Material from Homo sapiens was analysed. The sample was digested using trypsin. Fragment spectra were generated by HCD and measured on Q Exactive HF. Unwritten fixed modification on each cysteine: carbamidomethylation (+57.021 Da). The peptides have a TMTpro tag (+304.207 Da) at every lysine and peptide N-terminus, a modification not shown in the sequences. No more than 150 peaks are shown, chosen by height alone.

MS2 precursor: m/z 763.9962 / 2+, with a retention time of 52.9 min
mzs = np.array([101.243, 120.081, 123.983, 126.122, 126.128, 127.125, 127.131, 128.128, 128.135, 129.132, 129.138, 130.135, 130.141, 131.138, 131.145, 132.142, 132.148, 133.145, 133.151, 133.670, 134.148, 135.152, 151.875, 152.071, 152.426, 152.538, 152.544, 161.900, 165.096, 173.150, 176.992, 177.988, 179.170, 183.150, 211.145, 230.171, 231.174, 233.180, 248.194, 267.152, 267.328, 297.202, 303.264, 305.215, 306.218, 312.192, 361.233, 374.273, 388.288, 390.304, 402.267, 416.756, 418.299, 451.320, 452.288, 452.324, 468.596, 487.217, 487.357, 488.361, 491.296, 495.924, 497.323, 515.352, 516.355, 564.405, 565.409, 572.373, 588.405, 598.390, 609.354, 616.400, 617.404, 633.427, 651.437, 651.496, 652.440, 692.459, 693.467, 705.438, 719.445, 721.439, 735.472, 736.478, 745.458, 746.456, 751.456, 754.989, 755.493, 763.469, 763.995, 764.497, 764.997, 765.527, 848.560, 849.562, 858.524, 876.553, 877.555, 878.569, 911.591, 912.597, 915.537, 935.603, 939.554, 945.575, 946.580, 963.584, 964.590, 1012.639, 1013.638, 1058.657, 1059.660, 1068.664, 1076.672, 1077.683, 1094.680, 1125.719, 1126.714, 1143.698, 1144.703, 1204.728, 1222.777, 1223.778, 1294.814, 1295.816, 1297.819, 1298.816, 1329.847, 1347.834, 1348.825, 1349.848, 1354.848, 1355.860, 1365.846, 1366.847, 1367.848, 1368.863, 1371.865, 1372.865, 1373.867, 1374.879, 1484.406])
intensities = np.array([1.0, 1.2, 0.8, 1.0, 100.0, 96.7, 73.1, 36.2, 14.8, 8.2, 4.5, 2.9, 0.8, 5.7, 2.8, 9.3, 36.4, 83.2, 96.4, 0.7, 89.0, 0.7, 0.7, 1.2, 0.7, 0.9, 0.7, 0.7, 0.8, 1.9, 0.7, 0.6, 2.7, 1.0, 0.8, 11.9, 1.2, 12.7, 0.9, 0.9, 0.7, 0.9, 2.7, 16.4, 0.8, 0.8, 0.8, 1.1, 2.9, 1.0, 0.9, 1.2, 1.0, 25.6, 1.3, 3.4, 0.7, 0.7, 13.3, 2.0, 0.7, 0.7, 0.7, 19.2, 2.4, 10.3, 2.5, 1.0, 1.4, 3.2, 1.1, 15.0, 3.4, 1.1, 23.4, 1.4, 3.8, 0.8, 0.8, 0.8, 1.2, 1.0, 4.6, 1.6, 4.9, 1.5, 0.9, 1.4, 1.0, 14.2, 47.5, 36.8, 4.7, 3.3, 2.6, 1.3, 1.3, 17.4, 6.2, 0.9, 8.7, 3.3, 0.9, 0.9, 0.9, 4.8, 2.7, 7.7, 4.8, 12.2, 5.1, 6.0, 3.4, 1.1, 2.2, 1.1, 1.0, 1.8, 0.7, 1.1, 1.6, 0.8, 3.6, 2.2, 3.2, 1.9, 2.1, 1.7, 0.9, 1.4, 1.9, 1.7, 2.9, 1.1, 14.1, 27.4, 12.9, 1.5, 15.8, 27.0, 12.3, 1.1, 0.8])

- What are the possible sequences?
  PITFLSLK
ID confidence: 0.99

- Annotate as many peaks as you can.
  - reporter ion, 126.128
- reporter ion, 127.125
- reporter ion, 133.151
- reporter ion, 134.148
- reporter ion, 133.145
- reporter ion, 127.131
- prec^2, 763.995
- prec^2 M+1, 764.497
- reporter ion, 132.148
- reporter ion, 128.128
- y1, 451.320
- y3, 651.437
- b2, 515.352
- b5, 876.553
- tag ion, 305.215
- b3, 616.400
- reporter ion, 128.135
- a2, 487.357
- y6, 1012.639
- y2, 564.405
- reporter ion, 132.142
- y5, 911.591
- reporter ion, 129.132
- b6, 963.584
- b5 M+1, 877.555
- b7-H2O, 1058.657
- reporter ion, 131.138
- y6 M+1, 1013.638
- b4-H2O, 745.458
- b6 M+1, 964.590
- b6-H2O, 945.575
- prec^2 M+2, 764.997
- reporter ion, 129.138
- y3 M+1, 652.440
- b3 M+1, 617.404
- y1 M+1, 452.324
- b7-H2O M+1, 1059.660
- y5 M+1, 912.597
- b3-H2O, 598.390
- reporter ion, 130.135
- reporter ion, 131.145
- b6-H2O M+1, 946.580
- a5, 848.560
- y2 M+1, 565.409
- b2 M+1, 516.355
- b7, 1076.672
- a2 M+1, 488.361
- y7, 1125.719
- b4-H2O M+1, 746.456
- a3, 588.405
- prec-H2O^2, 754.989
- a5 M+1, 849.562
- Imm-F, 120.081
- b7 M+1, 1077.683
- y3-H2O, 633.427
- a1, 374.273
- reporter ion, 126.122
- prec-H2O^2 M+1, 755.493
- b1, 402.267
- tag ion M+1, 306.218
- reporter ion, 130.141
- y7 M+1, 1126.714
- reporter ion, 135.152

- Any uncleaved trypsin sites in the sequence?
  None.